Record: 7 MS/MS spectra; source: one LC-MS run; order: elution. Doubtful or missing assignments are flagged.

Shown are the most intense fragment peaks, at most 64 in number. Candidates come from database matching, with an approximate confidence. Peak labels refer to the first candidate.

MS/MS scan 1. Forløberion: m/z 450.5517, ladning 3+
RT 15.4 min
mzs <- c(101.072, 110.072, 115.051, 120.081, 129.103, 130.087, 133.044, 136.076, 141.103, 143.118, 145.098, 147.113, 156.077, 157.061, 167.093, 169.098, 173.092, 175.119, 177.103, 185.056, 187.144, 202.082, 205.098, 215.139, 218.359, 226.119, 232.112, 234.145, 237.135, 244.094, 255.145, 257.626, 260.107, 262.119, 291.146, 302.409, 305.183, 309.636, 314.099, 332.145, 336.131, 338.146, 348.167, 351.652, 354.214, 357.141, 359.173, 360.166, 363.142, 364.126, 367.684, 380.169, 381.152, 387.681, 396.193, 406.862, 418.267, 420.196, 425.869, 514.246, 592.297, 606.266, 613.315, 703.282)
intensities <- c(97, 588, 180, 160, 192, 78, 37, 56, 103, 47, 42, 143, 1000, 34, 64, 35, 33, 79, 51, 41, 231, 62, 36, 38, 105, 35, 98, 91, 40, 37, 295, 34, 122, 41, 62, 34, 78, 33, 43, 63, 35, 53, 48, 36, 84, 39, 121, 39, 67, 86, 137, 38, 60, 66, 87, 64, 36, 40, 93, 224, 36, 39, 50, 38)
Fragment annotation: y1 +H 156.08 | y2 +V 255.15 | y3 +V 354.21 | y4 +C[Carbamidomethyl] 514.25 | y4++ 257.63 | y5 +V 613.32 | b2 +QD 244.09 | b3 +H 381.15 | y2-H2O 237.14 | b3-H2O 363.14 | b3-NH3 364.13 | b4-NH3 606.27 | b5-H2O++ 360.17 | a1 101.07 | int. VC[Carbamidomethyl]-CO 232.11 | int. VC[Carbamidomethyl] 260.11 | int. VC[Carbamidomethyl]V 359.17 | immonium H 110.07 | immonium C(cam) 133.04
Peptide candidates: {"QDHK[GG]NVC[Carbamidomethyl]VVH": "99%"}
Mods: a diglycine remnant of ubiquitin on K4 and carbamidomethylation on C7
Chemical formula: C55H88N20O18S
Matched intensity: 50%
Protein: Cyclin-G-associated kinase (GAK, O14976)
Protein's organism: Homo sapiens
Precursor neutral mass: 1348.633 Da

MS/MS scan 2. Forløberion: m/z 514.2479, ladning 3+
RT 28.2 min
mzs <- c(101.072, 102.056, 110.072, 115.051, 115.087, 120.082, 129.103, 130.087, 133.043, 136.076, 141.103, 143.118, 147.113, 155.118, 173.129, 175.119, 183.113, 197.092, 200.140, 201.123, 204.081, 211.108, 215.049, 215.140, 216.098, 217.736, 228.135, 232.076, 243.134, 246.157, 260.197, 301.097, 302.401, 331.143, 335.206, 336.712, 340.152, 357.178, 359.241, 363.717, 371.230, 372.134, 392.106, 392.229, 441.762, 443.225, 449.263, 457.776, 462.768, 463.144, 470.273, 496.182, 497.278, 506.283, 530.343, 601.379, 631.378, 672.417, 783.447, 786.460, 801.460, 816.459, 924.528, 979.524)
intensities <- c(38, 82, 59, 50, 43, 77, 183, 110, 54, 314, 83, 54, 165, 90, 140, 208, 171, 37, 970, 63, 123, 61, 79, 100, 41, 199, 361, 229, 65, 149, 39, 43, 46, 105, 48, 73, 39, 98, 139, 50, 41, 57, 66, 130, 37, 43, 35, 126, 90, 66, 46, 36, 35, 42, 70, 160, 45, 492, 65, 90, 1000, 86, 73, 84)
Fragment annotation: y1 +K 147.11 | y2 +L 260.20 | y4 +K[GG]E 631.38 | y6 +GQ 816.46 | y7 +Y 979.52 | b2 +AC[Carbamidomethyl] 232.08 | b3 +C[Carbamidomethyl] 392.11 | b4 +A 463.14 | y1-H2O 129.10 | y1-NH3 130.09 | y3-H2O 371.23 | a2 204.08 | immonium Q 101.07 | immonium E 102.06 | immonium C(cam) 133.04 | immonium Y 136.08
Peptide candidates: {"AC[Carbamidomethyl]C[Carbamidomethyl]AVYGQK[GG]ELK": "98%"}
Mods: carbamidomethylation on C2, carbamidomethylation on C3 and a diglycine remnant of ubiquitin on K9
Chemical formula: C64H105N19O21S2
Matched intensity: 21%
Protein: MMS19 nucleotide excision repair protein homolog (MMS19, Q96T76)
Protein's organism: Homo sapiens
Precursor neutral mass: 1539.722 Da

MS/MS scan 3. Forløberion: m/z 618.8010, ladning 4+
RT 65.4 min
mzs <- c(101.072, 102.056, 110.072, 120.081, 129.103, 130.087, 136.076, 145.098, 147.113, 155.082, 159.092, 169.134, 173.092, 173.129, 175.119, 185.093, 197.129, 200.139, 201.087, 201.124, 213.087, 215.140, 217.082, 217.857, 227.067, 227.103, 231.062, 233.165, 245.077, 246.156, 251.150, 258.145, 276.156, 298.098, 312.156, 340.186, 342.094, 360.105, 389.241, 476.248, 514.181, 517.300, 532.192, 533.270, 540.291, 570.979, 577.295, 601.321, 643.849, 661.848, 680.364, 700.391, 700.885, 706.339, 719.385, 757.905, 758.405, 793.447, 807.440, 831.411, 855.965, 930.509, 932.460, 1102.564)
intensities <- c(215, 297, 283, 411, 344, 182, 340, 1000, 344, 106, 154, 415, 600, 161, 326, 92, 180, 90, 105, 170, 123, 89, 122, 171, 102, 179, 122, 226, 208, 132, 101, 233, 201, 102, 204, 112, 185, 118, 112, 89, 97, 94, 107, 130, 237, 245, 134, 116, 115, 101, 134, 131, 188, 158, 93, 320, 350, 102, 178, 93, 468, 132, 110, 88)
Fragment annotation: y1 +K 147.11 | y2 +E 276.16 | y3 +I 389.24 | y4 +Q 517.30 | y5 +Y 680.36 | y6 +L 793.45 | y7 +H 930.51 | y9++ +NK[GG] 643.85 | y10++ +L 700.39 | y11++ +D 757.91 | y12++ +V 807.44 | y13++ +P 855.97 | y13+++ 570.98 | b2 +TA 173.09 | b5 +EDD 532.19 | y1-H2O 129.10 | y1-NH3 130.09 | y2-H2O 258.15 | b2-H2O 155.08 | b5-H2O 514.18 | a2 145.10 | int. PV-CO 169.13 | int. PV 197.13 | int. AE 201.09 | int. ED-CO 217.08 | int. ED-H2O 227.07 | int. DD 231.06 | int. ED 245.08 | int. HL 251.15 | int. PVD 312.16 | int. EDD-H2O 342.09 | int. EDD 360.11 | immonium Q 101.07 | immonium E 102.06 | immonium H 110.07 | immonium Y 136.08 | y11++ isotope 758.41
Peptide candidates: {"TAEDDETPVDLNK[GG]HLYQIEK": "99%"}
Mods: a diglycine remnant of ubiquitin on K13
Chemical formula: C106H166N28O40
Matched intensity: 68%
Protein: Phosphatidylinositol 4-phosphate 3-kinase C2 domain-containing subunit alpha (PIK3C2A, O00443)
Protein's organism: Homo sapiens
Precursor neutral mass: 2471.175 Da

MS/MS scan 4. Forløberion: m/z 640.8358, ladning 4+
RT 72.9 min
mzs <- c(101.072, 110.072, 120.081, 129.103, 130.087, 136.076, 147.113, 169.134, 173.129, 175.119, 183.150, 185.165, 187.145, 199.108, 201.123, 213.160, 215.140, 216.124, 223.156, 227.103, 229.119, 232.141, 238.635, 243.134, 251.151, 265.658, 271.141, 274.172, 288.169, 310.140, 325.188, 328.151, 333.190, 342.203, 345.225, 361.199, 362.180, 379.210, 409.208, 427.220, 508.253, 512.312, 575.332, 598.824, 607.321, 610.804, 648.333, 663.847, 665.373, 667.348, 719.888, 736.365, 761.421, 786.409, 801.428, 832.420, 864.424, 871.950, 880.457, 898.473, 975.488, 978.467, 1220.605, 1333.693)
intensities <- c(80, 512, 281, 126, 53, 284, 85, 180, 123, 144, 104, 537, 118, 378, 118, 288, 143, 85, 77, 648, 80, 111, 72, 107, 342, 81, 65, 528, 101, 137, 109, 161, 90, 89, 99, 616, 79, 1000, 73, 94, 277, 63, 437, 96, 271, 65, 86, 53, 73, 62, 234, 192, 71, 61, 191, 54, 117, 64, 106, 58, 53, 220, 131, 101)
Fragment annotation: y1 +R 175.12 | y2 +G 232.14 | y4 +EF 508.25 | y5 +V 607.32 | y6 +E 736.37 | y7 +Q 864.42 | y8 +N 978.47 | y9 +K[GG] 1220.61 | y9++ 610.80 | y10 +L 1333.69 | y10++ 667.35 | y14++ 880.46 | b2 +HL 251.15 | b3 +Q 379.21 | b4++ +P 238.64 | b5 +V 575.33 | b5++ 288.17 | b7 +PE 801.43 | b8 +P 898.47 | y14-NH3++ 871.95 | b3-H2O 361.20 | b3-NH3 362.18 | a2 223.16 | int. TV-CO 173.13 | int. VL-CO 185.17 | int. PE-CO 199.11 | int. TV 201.12 | int. VL 213.16 | int. PE 227.10 | int. EV 229.12 | int. PET-H2O 310.14 | int. QPV 325.19 | int. PET 328.15 | int. PETV 427.22 | immonium Q 101.07 | immonium H 110.07 | immonium F 120.08
Peptide candidates: {"HLQPVPEPETVLK[GG]NQEVEFGR": "99%"}
Mods: a diglycine remnant of ubiquitin on K13
Chemical formula: C113H178N32O36
Matched intensity: 73%
Protein: Iron-responsive element-binding protein 2 (IREB2, P48200)
Protein's organism: Homo sapiens
Precursor neutral mass: 2559.314 Da

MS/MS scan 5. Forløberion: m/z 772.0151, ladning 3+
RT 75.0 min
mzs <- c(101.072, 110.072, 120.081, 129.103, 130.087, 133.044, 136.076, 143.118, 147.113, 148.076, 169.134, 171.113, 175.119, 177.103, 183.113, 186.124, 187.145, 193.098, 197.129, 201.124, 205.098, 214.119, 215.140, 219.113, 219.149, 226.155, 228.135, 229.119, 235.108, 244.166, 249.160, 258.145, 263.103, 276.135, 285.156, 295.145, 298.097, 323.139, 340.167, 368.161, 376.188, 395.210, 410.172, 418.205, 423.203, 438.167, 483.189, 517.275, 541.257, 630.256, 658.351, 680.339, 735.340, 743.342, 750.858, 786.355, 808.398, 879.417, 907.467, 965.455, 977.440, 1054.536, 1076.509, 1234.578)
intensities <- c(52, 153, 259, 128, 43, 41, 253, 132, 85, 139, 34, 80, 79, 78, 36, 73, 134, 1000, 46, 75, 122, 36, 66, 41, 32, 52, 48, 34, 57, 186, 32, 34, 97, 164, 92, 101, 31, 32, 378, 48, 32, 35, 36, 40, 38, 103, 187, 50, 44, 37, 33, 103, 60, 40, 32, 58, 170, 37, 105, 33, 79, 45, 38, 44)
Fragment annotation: y1 +K 147.11 | y2 +P 244.17 | y4 +C[Carbamidomethyl]H 541.26 | y6 +GH 735.34 | y8 +NQ 977.44 | y9 +V 1076.51 | y11 +SA 1234.58 | y14++ +SSY 786.36 | b2 +[Carbamidomethyl]-YF 368.16 | b3 +D 483.19 | b4 +F 630.26 | b5 +L 743.34 | y1-H2O 129.10 | y1-NH3 130.09 | y2-H2O 226.16 | a1 193.10 | a2 340.17 | int. AV-CO 143.12 | int. AV 171.11 | int. LS-H2O 183.11 | int. VN-CO 186.12 | int. LS 201.12 | int. VN 214.12 | int. FD-CO 235.11 | int. SAV 258.15 | int. FD 263.10 | int. AVN 285.16 | int. HC[Carbamidomethyl] 298.10 | int. DFL 376.19 | int. FDF 410.17 | immonium Q 101.07 | immonium H 110.07 | immonium F 120.08 | immonium C(cam) 133.04 | immonium Y 136.08
Peptide candidates: {"[Carbamidomethyl]-YFDFLSSYSAVNQGHC[Carbamidomethyl]HPK": "70%"}
Precursor neutral mass: 2313.023 Da

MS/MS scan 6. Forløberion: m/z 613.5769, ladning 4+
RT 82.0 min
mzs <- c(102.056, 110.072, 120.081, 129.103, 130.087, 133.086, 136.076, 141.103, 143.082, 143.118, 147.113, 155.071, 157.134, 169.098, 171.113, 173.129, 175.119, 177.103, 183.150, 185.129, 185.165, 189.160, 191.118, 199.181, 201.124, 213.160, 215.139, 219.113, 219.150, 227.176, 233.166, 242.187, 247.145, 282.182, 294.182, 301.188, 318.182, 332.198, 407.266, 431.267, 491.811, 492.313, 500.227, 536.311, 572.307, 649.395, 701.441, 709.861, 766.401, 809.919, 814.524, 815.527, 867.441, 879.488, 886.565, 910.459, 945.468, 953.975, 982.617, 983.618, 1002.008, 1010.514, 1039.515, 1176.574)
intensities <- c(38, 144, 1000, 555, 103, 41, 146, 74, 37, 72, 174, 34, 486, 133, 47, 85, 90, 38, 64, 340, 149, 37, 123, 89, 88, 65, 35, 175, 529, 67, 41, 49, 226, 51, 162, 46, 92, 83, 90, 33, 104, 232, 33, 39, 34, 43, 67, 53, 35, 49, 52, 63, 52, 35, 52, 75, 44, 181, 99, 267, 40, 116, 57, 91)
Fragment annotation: y1 +K 147.11 | y2 +F 294.18 | y3 +L 407.27 | y4 +E 536.31 | y5 +L 649.40 | y7 +TE 879.49 | y8 +C[Carbamidomethyl] 1039.52 | y9 +H 1176.57 | y10++ +K[GG] 709.86 | y11++ +L 766.40 | y12++ +S 809.92 | y14++ +SN 910.46 | y15++ +S 953.98 | y16++ +L 1010.51 | b2 +LA 185.13 | b3 +F 332.20 | b4 +V 431.27 | y1-H2O 129.10 | y1-NH3 130.09 | y15-NH3++ 945.47 | y16-NH3++ 1002.01 | a2 157.13 | int. LS-CO 173.13 | int. VL-CO 185.17 | int. AF-CO 191.12 | int. LS 201.12 | int. VL 213.16 | int. AF 219.11 | int. FV-CO 219.15 | int. FV 247.15 | int. AFV 318.18 | immonium E 102.06 | immonium H 110.07 | immonium F 120.08
Peptide candidates: {"LAFVLSSNSLK[GG]HC[Carbamidomethyl]TELELFK isolated at M+1": "99%"}
Mods: a diglycine remnant of ubiquitin on K11 and carbamidomethylation on C13
Chemical formula: C110H176N28O33S
Matched intensity: 71%
Precursor neutral mass: 2450.278 Da (M+1 peak)

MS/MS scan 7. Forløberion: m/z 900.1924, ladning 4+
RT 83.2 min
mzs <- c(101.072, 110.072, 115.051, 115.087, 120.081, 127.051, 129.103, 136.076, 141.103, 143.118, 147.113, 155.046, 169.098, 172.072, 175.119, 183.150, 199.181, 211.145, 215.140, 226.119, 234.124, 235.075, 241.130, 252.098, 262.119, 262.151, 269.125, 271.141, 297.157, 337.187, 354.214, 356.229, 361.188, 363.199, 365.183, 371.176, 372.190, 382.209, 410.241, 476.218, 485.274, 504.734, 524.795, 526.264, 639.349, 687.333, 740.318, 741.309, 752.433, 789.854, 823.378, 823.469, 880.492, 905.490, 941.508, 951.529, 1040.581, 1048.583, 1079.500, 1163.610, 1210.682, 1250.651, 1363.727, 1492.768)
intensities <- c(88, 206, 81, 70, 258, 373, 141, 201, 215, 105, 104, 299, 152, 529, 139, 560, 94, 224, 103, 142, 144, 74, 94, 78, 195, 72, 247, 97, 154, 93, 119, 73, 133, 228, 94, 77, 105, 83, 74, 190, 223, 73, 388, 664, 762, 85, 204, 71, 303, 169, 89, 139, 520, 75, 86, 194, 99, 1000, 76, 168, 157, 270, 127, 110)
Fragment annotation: y1 +R 175.12 | y2 +S 262.15 | y3 +T 363.20 | y4 +Y 526.26 | y5 +I 639.35 | y6 +I 752.43 | y7 +A 823.47 | y8 +G 880.49 | y9 +A 951.53 | y10 +P 1048.58 | y10++ 524.80 | y11 +D 1163.61 | y12 +S 1250.65 | y13 +L 1363.73 | y14 +E 1492.77 | b2 +GN 172.07 | b3 +P 269.13 | b4 +I 382.21 | b15++ 740.32 | b2-NH3 155.05 | b3-NH3 252.10 | b4-NH3 365.18 | a3 241.13 | a4 354.21 | int. GG 115.05 | int. PA-CO 141.10 | int. PA 169.10 | int. PI-CO 183.15 | int. PI 211.15 | int. PAG 226.12 | int. GNV 271.14 | int. PAGA 297.16 | int. LK[GG] 356.23 | int. PIC[Carbamidomethyl] 371.18 | int. K[GG]E 372.19 | int. PAGAI 410.24 | int. LK[GG]E 485.27 | immonium Q 101.07 | immonium H 110.07 | immonium Y 136.08
Peptide candidates: {"GNPIC[Carbamidomethyl]SLHDQGAGGN[Deamidated]GNVLK[GG]ELSDPAGAIIYTSR isolated at M+1": "80%", "GNPIC[Carbamidomethyl]SLHDQ[Deamidated]GAGGNGNVLK[GG]ELSDPAGAIIYTSR isolated at M+1": "5%"}
Protein: Phosphoribosylformylglycinamidine synthase (PFAS, O15067)
Protein's organism: Homo sapiens
Precursor neutral mass: 3596.740 Da (M+1 peak)

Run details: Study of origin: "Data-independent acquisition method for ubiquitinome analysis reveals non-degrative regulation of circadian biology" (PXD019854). This one is from Homo sapiens. Conditions of this sample: strain: U2OS; material: cells; treatment: MG132 (proteasome inhibitor); dose: 10 µM; time: 4 h; medium: DMEM with 10% fetal bovine serum; extract: diGly (K-ε-GG) antibody enrichment; fraction: pool P1. The digestion used trypsin. Spectra from Q Exactive, fragmentation method HCD.